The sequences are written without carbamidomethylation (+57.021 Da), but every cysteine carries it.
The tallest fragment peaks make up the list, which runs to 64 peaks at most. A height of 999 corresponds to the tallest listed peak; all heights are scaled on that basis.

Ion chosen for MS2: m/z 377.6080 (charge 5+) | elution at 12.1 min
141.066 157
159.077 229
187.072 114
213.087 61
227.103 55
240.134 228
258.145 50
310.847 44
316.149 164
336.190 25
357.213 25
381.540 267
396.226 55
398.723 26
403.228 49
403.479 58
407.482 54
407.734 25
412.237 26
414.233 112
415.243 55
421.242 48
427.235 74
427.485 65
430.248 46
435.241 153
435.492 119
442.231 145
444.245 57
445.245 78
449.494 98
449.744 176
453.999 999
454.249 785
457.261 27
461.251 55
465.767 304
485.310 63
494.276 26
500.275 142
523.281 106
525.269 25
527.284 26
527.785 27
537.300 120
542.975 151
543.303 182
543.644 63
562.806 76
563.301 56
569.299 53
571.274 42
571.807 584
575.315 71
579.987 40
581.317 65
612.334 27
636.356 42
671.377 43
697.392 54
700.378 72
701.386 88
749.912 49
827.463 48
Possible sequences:
  AGEKVEKPDTKEKKPEA (secure)
Chemical formula: C81H138N22O29
Calculated mass: 1883.0000 Da
Bonds covered: 10 of 16
Protein: Large ribosomal subunit protein eL6 (RPL6, Q02878)
Residues: 2-18
Measured neutral mass: 1883.004 Da
Order not fixed by the main ion series: A1-E3, E6-K7, E12-K13, P15-A17
Annotated peaks:
y10^2+: 571.807
y8^2+: 465.767
y10^3+: 381.540
y3: 316.149
y14^3+: 542.975
internal KPDT: 442.231
y13^3+: 500.275
internal GEKV: 414.233
y9^2+: 523.281
y6: 701.386
y10-H2O^2+: 562.806
y12^2+: 700.378
internal KVEK: 485.310
y4: 444.245
y7^2+: 415.243
y13^2+: 749.912
y8^3+: 310.847
internal PDTKE: 571.274
internal EKV: 357.213

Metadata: The sample was sourced from Homo sapiens. The study asks whether peptides from dietary cow's milk proteins pass into human breast milk. Breast milk from mothers drinking a cup of bovine milk daily was compared, in blinded assays, with milk from mothers on a strict dairy-free diet, using LC-MS/MS peptide identification alongside Western blot and ELISA. Conditions of this sample: material: breast milk. Fragmentation mode: HCD.